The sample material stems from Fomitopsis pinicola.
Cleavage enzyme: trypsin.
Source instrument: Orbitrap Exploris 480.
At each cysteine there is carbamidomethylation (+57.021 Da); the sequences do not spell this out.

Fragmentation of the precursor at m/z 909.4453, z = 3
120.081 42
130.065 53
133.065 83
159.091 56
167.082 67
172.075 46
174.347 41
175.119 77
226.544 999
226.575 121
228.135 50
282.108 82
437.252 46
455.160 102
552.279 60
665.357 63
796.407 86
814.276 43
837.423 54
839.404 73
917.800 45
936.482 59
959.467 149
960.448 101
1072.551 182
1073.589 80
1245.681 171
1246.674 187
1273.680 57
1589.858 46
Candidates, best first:
  NGNEKPAGAWTAQETVLYMLDYVR (very likely, 90%)
Calculated monoisotopic mass: 2725.3170 Da
Error: -1.1 ppm
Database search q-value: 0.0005
Ions assigned: 175.119 (y1) | 437.252 (y3) | 552.279 (y4) | 665.357 (y5) | 796.407 (y6) | 959.467 (y7) | 1072.551 (y8) | 839.404 (b9) | 159.091 (Imm-W)